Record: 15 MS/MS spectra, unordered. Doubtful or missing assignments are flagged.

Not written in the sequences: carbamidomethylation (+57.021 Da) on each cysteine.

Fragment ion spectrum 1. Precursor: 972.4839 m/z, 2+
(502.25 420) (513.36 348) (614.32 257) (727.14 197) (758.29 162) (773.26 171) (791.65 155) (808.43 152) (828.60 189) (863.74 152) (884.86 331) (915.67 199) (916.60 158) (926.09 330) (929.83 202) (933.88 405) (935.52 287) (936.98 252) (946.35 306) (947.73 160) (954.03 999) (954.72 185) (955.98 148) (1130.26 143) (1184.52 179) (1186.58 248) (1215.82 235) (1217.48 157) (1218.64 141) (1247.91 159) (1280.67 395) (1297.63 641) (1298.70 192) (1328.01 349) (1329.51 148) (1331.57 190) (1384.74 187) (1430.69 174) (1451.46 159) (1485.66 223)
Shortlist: {"DVLASLQSENEQKPEEK": "90%"}
Calculated mass: 1942.9484 Da
Mass error: +2.5 ppm
From protein: 26S proteasome non-ATPase regulatory subunit 4 homolog (KP509_22G050400, A0A8T2S508)
Precursor neutral mass: 1942.953 Da
Fragment assignments: 502.25 -> y4, 758.29 -> y6, 1186.58 -> b11, 1217.48 -> y10, 1218.64 -> y10 isotope, 1297.63 -> b12-NH3, 1298.70 -> b12-NH3 isotope

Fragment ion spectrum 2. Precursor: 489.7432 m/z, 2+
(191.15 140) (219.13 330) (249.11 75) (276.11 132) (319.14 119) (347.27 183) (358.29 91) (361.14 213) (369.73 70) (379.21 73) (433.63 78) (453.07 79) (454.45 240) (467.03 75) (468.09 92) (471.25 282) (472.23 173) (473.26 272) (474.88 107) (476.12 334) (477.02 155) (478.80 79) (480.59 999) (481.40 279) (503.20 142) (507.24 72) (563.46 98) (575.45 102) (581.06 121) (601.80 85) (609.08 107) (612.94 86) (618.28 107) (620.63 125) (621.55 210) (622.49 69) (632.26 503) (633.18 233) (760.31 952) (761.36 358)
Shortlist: {"AFGAGVDWR": "99%"}
Calculated mass: 977.4719 Da
Mass error: -0.1 ppm
From protein: leucine--tRNA ligase (KP509_37G003200, A0A8T2Q5K9)
Precursor neutral mass: 977.472 Da
Fragment assignments: 191.15 -> a2, 219.13 -> b2, 276.11 -> b3, 319.14 -> a4, 361.14 -> y2, 454.45 -> y8²⁺, 476.12 -> y3, 480.59 -> precursor-H2O²⁺, 503.20 -> b6, 618.28 -> b7, 632.26 -> y5, 633.18 -> y5 isotope, 760.31 -> y7, 761.36 -> y7 isotope

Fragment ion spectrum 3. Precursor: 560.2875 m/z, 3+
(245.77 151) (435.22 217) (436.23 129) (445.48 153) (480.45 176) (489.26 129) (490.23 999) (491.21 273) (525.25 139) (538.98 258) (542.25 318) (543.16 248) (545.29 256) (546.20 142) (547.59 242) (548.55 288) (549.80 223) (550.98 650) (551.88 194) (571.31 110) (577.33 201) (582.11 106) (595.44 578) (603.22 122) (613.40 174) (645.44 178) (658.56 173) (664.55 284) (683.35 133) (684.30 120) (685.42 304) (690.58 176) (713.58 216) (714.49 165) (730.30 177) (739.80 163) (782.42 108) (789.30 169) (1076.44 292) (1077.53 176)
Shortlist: {"AEAYAASLLDALPSMR": "90%"}
Calculated mass: 1677.8396 Da
Mass error: +0.6 ppm
From protein: Peptidase M16C associated domain-containing protein (KP509_22G008200, A0A8T2S2I4)
Precursor neutral mass: 1677.841 Da
Fragment assignments: 245.77 -> y4²⁺, 435.22 -> b4, 490.23 -> y4, 491.21 -> y4 isotope, 538.98 -> b11²⁺, 577.33 -> b6, 595.44 -> b12²⁺, 603.22 -> y5, 739.80 -> y14²⁺, 789.30 -> y7, 1076.44 -> b11, 1077.53 -> b11 isotope

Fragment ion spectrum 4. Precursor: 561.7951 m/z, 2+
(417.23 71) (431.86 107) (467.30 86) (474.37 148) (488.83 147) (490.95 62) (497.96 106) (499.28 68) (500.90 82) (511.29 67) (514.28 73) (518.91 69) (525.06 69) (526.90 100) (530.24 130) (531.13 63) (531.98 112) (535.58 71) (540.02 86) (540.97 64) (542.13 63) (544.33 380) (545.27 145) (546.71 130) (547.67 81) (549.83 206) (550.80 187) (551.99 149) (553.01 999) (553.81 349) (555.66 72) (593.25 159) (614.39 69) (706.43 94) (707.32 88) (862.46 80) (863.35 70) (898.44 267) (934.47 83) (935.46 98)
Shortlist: {"STDILPYWK": "90%"}
Calculated mass: 1121.5757 Da
Mass error: -0.1 ppm
From protein: Carotene epsilon-monooxygenase, chloroplastic (KP509_25G003800, A0A8T2RNI0)
Precursor neutral mass: 1121.576 Da
Fragment assignments: 417.23 -> b4, 530.24 -> b5, 553.01 -> precursor-H2O²⁺, 593.25 -> y4, 706.43 -> y5, 934.47 -> y7

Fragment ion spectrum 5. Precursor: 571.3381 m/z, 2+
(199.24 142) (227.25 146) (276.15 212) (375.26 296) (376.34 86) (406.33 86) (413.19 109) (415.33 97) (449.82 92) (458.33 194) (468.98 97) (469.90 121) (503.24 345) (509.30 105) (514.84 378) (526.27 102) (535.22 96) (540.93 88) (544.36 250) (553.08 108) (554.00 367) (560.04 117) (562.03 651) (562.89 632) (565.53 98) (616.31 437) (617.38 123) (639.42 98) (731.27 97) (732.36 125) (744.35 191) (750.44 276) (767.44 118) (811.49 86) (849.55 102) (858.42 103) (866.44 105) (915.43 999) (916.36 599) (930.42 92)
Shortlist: {"LLGNQLQVTR": "99%"}
Calculated mass: 1140.6615 Da
Mass error: +0.1 ppm
From protein: Amine oxidase domain-containing protein (KP509_30G068700, A0A8T2R5S4)
Precursor neutral mass: 1140.662 Da
Fragment assignments: 199.24 -> a2, 227.25 -> b2, 276.15 -> y2, 375.26 -> y3, 376.34 -> y3 isotope, 458.33 -> y8²⁺, 503.24 -> y4, 509.30 -> b5-NH3, 514.84 -> y9²⁺, 526.27 -> b5, 562.03 -> precursor-H2O²⁺, 616.31 -> y5, 617.38 -> y5 isotope, 639.42 -> b6, 744.35 -> y6, 750.44 -> b7-NH3, 767.44 -> b7, 858.42 -> y7, 866.44 -> b8, 915.43 -> y8, 916.36 -> y8 isotope

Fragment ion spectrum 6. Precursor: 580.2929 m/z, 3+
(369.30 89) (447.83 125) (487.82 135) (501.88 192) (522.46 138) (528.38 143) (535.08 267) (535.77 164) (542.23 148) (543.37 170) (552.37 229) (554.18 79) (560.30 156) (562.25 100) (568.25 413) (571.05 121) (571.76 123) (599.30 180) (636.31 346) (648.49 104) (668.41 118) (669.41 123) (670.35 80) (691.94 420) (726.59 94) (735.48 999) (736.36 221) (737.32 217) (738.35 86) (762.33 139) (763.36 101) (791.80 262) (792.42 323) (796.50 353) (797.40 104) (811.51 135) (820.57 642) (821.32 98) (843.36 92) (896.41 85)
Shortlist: {"VGLSSDKEWTGDAFVK": "99%"}
Calculated mass: 1737.8574 Da
Mass error: -0.3 ppm
From protein: dihydropyrimidine dehydrogenase (NADP(+)) (KP509_33G019400, A0A8T2QPH4)
Precursor neutral mass: 1737.857 Da
Fragment assignments: 369.30 -> y7²⁺, 501.88 -> b9²⁺, 543.37 -> b10-H2O²⁺, 552.37 -> b10²⁺, 562.25 -> y5-NH3, 636.31 -> y6, 648.49 -> y11²⁺, 669.41 -> b7-H2O, 691.94 -> y12²⁺, 735.48 -> y13²⁺, 791.80 -> y14²⁺, 820.57 -> y15²⁺

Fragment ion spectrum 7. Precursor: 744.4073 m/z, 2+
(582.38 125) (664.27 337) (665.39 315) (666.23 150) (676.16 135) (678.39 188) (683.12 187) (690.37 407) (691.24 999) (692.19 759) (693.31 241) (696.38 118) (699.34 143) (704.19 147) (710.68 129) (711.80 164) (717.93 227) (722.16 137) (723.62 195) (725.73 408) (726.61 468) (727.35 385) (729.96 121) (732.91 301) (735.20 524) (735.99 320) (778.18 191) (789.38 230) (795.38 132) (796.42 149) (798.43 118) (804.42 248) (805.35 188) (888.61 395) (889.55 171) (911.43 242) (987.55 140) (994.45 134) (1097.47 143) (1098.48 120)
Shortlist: {"VGTNEVVVGTLSQGK": "90%"}
Calculated mass: 1486.7991 Da
Mass error: +0.6 ppm
From protein: C2H2-type domain-containing protein (KP509_33G031600, A0A8T2QND8)
Precursor neutral mass: 1486.800 Da
Fragment assignments: 582.38 -> b6-H2O, 690.37 -> y7, 699.34 -> b7, 735.20 -> precursor-H2O²⁺, 789.38 -> y8, 798.43 -> b8, 888.61 -> y9, 889.55 -> y9 isotope, 987.55 -> y10

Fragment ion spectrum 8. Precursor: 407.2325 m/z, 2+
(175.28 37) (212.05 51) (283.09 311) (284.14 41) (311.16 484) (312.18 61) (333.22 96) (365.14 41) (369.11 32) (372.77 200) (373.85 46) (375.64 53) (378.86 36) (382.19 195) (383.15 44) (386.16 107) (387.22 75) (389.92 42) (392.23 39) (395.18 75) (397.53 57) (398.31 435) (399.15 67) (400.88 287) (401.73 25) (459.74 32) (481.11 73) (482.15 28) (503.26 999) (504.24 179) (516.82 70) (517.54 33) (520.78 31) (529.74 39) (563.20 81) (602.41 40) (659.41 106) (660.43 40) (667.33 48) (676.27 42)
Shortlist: {"GPGVVASAR": "99%"}
Calculated mass: 812.4505 Da
Mass error: -0.0 ppm
Precursor neutral mass: 812.450 Da
Fragment assignments: 212.05 -> b3, 311.16 -> b4, 333.22 -> y3, 382.19 -> a5, 386.16 -> y4-H2O, 392.23 -> b5-H2O, 398.31 -> precursor-H2O²⁺, 503.26 -> y5, 504.24 -> y5 isotope, 602.41 -> y6, 659.41 -> y7, 660.43 -> y7 isotope

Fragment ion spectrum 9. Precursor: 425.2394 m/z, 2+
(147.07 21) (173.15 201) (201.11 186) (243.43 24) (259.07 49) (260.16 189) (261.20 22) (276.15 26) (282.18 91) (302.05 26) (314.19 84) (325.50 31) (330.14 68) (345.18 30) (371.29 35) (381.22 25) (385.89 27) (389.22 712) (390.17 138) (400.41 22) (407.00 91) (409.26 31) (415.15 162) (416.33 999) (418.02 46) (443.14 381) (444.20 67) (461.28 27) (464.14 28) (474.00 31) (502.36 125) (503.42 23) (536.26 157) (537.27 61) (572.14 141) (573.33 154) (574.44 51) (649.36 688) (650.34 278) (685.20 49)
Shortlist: {"EFALELK": "90%"}
Calculated mass: 848.4644 Da
Mass error: -0.1 ppm
Precursor neutral mass: 848.464 Da
Fragment assignments: 147.07 -> y1, 259.07 -> b2-H2O, 260.16 -> y2, 330.14 -> b3-H2O, 371.29 -> y3-H2O, 389.22 -> y3, 390.17 -> y3 isotope, 416.33 -> precursor-H2O²⁺, 443.14 -> b4-H2O, 444.20 -> b4-H2O isotope, 461.28 -> b4, 502.36 -> y4, 503.42 -> y4 isotope, 572.14 -> b5-H2O, 573.33 -> y5, 574.44 -> y5 isotope, 685.20 -> b6-H2O

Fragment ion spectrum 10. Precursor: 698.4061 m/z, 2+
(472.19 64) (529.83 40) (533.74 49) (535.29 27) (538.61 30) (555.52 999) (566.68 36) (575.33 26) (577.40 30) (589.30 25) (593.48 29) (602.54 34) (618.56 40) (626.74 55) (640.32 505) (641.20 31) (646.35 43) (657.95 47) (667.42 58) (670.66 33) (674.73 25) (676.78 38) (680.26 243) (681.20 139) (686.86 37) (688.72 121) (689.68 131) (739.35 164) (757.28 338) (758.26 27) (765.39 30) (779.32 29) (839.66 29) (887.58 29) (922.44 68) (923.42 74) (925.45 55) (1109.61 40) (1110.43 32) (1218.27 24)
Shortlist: unidentified
Precursor neutral mass: 1394.798 Da

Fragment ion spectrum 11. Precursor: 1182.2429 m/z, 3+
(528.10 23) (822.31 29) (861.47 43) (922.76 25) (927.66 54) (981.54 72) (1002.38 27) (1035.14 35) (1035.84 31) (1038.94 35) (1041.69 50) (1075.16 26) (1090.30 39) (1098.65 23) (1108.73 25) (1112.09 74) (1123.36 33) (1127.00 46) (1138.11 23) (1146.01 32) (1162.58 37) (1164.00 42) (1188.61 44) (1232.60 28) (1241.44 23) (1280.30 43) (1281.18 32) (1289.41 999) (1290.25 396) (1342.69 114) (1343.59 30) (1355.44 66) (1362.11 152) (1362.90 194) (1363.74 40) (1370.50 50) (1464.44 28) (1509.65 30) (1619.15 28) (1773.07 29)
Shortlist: unknown
Precursor neutral mass: 3543.707 Da

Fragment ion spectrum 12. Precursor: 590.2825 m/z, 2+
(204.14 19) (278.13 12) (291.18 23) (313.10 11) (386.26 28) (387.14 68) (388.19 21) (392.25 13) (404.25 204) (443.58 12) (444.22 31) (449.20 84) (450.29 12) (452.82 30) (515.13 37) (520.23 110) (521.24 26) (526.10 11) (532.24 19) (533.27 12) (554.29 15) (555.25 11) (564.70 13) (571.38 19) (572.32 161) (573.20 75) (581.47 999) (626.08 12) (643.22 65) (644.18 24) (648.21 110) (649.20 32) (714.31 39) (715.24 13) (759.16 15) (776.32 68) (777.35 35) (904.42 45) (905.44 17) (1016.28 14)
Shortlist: none found
Precursor neutral mass: 1178.550 Da

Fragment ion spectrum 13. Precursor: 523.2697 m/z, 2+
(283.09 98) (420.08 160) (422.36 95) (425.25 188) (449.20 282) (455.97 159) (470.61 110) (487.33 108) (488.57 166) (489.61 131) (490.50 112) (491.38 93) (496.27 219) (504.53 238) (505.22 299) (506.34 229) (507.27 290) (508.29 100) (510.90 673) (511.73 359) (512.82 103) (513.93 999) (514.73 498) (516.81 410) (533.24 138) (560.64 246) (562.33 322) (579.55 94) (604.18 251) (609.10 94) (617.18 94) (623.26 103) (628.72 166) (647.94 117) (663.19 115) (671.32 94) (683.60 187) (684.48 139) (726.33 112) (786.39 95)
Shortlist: no reliable match
Precursor neutral mass: 1044.525 Da

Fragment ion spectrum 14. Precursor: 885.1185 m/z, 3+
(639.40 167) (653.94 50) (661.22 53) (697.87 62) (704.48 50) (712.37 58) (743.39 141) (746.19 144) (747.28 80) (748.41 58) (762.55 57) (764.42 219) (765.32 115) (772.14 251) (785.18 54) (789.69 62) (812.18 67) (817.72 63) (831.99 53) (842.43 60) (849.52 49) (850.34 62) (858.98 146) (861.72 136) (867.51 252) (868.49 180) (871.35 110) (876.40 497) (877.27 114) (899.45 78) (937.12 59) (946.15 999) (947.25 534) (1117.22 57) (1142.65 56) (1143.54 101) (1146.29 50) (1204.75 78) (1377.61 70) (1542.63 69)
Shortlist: no confident match
Precursor neutral mass: 2652.334 Da

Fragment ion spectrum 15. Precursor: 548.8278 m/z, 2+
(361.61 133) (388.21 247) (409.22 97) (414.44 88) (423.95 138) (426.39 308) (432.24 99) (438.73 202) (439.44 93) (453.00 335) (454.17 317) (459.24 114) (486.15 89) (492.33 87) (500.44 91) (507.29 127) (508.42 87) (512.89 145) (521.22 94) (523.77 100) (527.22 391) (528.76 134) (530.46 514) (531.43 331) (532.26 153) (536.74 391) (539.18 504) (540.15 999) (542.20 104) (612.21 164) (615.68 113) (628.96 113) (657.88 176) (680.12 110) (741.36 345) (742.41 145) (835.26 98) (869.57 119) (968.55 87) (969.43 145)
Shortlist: {"KVQPVIQER": "60%", "another sequence or form": "40%"}
Precursor neutral mass: 1095.641 Da
Fragment assignments: 432.24 -> y3, 453.00 -> b4 or b8-H2O²⁺, 540.15 -> precursor-H2O²⁺, 741.36 -> y6, 742.41 -> y6 isotope, 869.57 -> y7, 968.55 -> y8

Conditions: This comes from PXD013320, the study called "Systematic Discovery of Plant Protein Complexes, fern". Organism: Ceratopteris richardii. Frozen fronds powdered, extracted in Tris/NaCl/NP40 buffer, fractionated by SEC (BioSep SEC-s4000), SP3 bead digestion with trypsin, C18 desalting, Orbitrap Fusion data-dependent CID, 75 min gradient. Protein cleavage by trypsin. Measured on Orbitrap Fusion. Fragments were measured at unit resolution, so match them within 0.5 m/z.